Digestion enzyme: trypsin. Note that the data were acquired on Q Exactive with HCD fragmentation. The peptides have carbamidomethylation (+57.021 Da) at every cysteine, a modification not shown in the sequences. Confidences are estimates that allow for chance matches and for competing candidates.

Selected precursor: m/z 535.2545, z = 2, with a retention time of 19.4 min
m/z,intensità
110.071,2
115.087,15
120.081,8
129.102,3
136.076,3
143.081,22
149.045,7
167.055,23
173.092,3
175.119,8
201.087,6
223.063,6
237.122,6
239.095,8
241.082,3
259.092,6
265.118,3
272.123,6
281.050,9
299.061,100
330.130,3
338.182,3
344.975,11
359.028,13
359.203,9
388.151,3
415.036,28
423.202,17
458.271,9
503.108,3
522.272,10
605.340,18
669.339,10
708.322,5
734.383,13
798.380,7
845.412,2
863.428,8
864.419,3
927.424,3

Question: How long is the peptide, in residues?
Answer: Residue count: 9.

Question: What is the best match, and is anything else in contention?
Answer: AAEEFVTM(+15.99)R - firm

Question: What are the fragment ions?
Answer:
m/z 115.087: a2
m/z 120.081: imm. F
m/z 143.081: b2
m/z 175.119: y1
m/z 272.123: b3
m/z 330.130: AEE internal
m/z 359.203: y3-CH4SO
m/z 423.202: y3
m/z 458.271: y4-CH4SO
m/z 522.272: y4
m/z 605.340: y5-CH4SO
m/z 669.339: y5
m/z 734.383: y6-CH4SO
m/z 798.380: y6
m/z 863.428: y7-CH4SO
m/z 927.424: y7